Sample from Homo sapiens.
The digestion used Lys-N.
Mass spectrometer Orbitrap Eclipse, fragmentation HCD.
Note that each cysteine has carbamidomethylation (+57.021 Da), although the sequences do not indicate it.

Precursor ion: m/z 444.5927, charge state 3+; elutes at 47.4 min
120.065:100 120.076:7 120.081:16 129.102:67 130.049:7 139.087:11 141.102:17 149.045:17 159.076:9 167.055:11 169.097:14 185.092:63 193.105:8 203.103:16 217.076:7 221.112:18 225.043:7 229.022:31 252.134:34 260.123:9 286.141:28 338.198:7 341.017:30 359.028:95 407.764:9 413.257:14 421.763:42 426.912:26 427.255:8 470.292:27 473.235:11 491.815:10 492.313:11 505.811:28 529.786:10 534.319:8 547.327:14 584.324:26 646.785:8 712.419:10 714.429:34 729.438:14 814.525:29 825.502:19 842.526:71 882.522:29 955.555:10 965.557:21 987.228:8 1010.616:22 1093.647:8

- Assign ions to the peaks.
  120.065	y1
120.081	immonium F
203.103	y2-H2O
221.112	y2
413.257	b7-NH3 2+
421.763	b7 2+
470.292	b8 2+
505.811	b9 2+
547.327	b10-H2O 2+
712.419	b6-NH3
729.438	b6
814.525	a7
825.502	b7-NH3
842.526	b7
1010.616	b9
1093.647	b10-H2O

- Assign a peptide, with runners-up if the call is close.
  KFSRPLLPATTT
Assignment confidence: confident, 99%

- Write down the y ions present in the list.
  y1 and y2.

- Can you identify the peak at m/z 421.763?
  The peak at m/z 421.763 comes from b7 2+, that is, the first 7 residues (KFSRPLL), charge 2+.